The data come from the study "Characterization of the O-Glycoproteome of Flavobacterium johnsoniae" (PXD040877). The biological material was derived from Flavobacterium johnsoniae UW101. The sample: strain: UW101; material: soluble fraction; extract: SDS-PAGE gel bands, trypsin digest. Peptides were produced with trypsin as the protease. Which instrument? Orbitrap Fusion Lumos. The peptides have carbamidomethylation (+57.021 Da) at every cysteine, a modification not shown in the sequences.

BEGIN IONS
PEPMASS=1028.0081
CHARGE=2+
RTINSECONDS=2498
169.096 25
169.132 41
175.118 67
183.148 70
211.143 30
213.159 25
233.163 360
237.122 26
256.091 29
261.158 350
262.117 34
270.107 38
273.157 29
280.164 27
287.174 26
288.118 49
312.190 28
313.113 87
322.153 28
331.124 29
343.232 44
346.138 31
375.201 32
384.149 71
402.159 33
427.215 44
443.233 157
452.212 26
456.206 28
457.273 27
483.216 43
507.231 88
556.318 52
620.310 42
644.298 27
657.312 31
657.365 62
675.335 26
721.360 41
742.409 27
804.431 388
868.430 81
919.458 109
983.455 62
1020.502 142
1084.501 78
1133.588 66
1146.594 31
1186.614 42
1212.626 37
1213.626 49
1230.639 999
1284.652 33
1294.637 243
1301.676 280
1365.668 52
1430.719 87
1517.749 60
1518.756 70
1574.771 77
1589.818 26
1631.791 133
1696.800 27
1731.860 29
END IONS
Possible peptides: {"FLVGGSEAPLTDFTIGQM[Oxidation]R": "99%"}
Modified residues: oxidation on M18 | Chemical formula: C91H143N23O29S | Precursor error: -6.1 ppm | Matched intensity: 79% | Backbone bonds with an ion: 11 of 18 | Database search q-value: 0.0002 | Protein: Beta-ketoacyl synthase (Fjoh_0809, A5FLS5) | Residues: 180-198 | Organism: Flavobacterium johnsoniae
Annotation: 1230.639 (y(11)-CH4SO) | 804.431 (y(7)-CH4SO) | 233.163 (a(2)) | 261.158 (b(2)) | 1301.676 (y(12)-CH4SO) | 1294.637 (y(11)) | 443.233 (y(4)-CH4SO) | 1020.502 (y(9)-CH4SO) | 1631.791 (y(16)-CH4SO) | 919.458 (y(8)-CH4SO) | 507.231 (y(4)) | 1430.719 (y(13)-CH4SO) | 868.430 (y(7)) | 1084.501 (y(9)) | 1574.771 (y(15)-CH4SO) | 1518.756 (y(14)-CH4SO isotope) | 175.118 (y(1)) | 1133.588 (y(10)-CH4SO) | 657.365 (y(6)-CH4SO) | 983.455 (y(8)) | 1517.749 (y(14)-CH4SO) | 1365.668 (y(12)) | 556.318 (y(5)-CH4SO) | 288.118 (int. SEA) | 427.215 (int. PLTD) | 620.310 (y(5)) | 721.360 (y(6)) | 270.107 (int. SEA-H2O) | 331.124 (int. GGSE) | 312.190 (int. PLT) | 322.153 (y(2)) | 675.335 (int. PLTDFT)